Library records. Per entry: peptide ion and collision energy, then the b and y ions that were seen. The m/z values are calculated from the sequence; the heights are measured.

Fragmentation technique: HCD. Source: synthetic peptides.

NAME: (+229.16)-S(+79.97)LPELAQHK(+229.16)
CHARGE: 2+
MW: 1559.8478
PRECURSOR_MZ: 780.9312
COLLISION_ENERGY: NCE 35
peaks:
376.28[1000] y1,
513.33[820] y2,
1051.61[810] y7,
397.17[430] b1,
712.43[350] y4,
641.39[260] y3,
825.51[220] y5,
526.31[200] y7++,
1164.69[150] y8,
736.35[70] b4,
849.43[50] b5,
954.56[50] y6,
510.25[40] b2,
920.47[40] b6
//

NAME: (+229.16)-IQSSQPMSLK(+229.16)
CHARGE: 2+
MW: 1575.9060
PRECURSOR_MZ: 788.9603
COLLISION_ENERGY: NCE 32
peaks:
804.49[1000] y5,
773.44[630] b5,
343.25[470] b1,
376.28[430] y1,
471.31[310] b2,
1234.67[310] y9,
1106.61[250] y8,
576.39[230] y3,
645.38[210] b4,
558.34[170] b3,
1019.58[160] y7,
1088.56[150] b8,
489.36[130] y2,
1001.53[110] b7,
1201.64[110] b9,
932.54[90] y6,
707.43[60] y4,
870.49[20] b6,
402.75[10] y5++
//

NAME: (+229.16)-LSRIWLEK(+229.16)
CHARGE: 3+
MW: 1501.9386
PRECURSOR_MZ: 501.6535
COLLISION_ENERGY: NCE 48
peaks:
505.32[1000] y2,
376.28[872] y1,
618.40[557] y3,
343.25[514] b1,
293.70[500] b3++,
430.29[314] b2,
804.48[243] y4,
443.28[100] b5++,
564.34[86] b7++,
586.39[86] b3,
917.57[71] y5,
499.82[57] b6++,
580.85[43] y7++,
699.47[29] b4
//

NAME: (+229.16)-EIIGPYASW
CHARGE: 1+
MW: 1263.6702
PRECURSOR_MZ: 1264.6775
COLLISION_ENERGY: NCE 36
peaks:
359.21[1000] b1,
472.30[930] b2,
585.38[380] b3,
642.40[300] b4,
902.52[120] b6,
973.56[50] b7,
739.46[40] b5,
292.13[30] y2,
205.10[20] y1,
623.28[20] y5,
1060.59[20] b8
//

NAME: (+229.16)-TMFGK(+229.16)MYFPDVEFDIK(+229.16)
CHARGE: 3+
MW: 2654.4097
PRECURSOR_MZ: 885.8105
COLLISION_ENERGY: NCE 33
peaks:
732.89[1000] b8++,
838.93[830] b10++,
489.36[820] y2,
659.36[790] b7++,
376.28[440] y1,
1191.65[350] y8,
880.50[310] y5,
577.83[300] b6++,
1084.04[290] b14++,
751.46[280] y4,
979.57[280] y6,
952.99[200] b12++,
604.39[190] y3,
512.31[160] b5++,
888.47[160] b11++,
331.22[150] b1,
462.26[110] b2,
596.33[80] y8++,
609.33[80] b3,
1338.71[70] y9,
1024.05[60] y13++,
1094.59[60] y7,
1317.71[50] b7,
669.86[40] y9++,
1023.61[40] b5,
1140.58[40] b15++,
1154.65[40] b6,
1163.11[40] y15++,
1464.78[40] b8,
781.42[30] b9++,
1026.52[30] b13++,
1097.59[30] y14++,
666.35[20] b4,
995.54[20] y12++,
1501.78[20] y10
//

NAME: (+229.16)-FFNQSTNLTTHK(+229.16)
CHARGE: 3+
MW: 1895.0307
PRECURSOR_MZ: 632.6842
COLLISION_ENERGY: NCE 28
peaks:
513.33[1000] y2,
614.38[990] y3,
715.43[840] y4,
376.28[750] y1,
257.17[540] y2++,
307.69[510] y3++,
358.22[440] y4++,
1068.53[330] b7,
414.76[230] y5++,
853.44[220] b5,
766.41[210] b4,
954.49[190] b6,
1181.62[190] b8,
638.35[180] b3,
828.51[170] y5,
471.78[160] y6++,
760.89[150] b11++,
524.31[130] b2,
522.31[120] y7++,
1282.66[100] b9,
565.82[90] y8++,
942.56[90] y6,
377.24[80] b1,
760.41[80] y11++,
1383.71[70] b10
//

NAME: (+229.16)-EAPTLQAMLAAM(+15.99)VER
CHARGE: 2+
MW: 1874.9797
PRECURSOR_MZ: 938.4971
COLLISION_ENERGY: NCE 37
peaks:
359.21[1000] b1,
430.25[830] b2,
175.12[390] y1,
628.35[320] b4,
741.43[220] b5,
1071.57[210] b8,
869.49[150] b6,
940.53[140] b7,
1184.65[100] b9,
403.23[60] y3,
304.16[50] y2,
527.30[50] b3,
1007.50[30] y9,
1255.69[30] b10,
805.42[20] y7,
1135.56[20] y10,
1446.74[20] y13,
550.27[10] y4,
621.30[10] y5,
1326.73[10] b11
//